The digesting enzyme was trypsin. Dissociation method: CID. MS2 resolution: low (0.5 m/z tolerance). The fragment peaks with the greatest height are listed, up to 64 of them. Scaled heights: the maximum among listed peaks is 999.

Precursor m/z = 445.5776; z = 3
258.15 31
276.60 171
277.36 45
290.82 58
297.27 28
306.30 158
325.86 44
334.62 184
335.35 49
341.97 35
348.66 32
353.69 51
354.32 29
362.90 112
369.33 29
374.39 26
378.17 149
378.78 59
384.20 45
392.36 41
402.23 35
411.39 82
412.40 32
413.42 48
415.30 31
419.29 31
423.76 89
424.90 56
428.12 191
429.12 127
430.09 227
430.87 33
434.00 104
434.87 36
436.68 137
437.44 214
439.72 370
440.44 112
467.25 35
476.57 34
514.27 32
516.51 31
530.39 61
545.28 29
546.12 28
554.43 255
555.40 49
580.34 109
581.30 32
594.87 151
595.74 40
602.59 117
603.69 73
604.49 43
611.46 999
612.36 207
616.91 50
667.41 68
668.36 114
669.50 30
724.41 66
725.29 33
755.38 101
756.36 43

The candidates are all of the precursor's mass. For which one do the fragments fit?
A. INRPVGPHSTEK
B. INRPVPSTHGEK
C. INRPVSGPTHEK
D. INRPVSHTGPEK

(C)

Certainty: almost certain
Annotation: {"y(5)++": 306.30, "y(6)++ or b(6)++": 334.62, "b(7)++": 362.90, "y(7)++": 378.17, "b(3)": 384.20, "b(8)++": 411.39, "y(8)++": 428.12, "p-H2O+++": 439.72, "y(4)": 514.27, "y(10)++": 554.43, "b(5)": 580.34, "b(5) isotope": 581.30, "b(11)++": 594.87, "y(11)++ or y(5)": 611.46, "b(6)": 667.41, "y(6)": 668.36, "y(6) isotope": 669.50, "b(7)": 724.41, "b(7) isotope": 725.29, "y(7)": 755.38, "y(7) isotope": 756.36}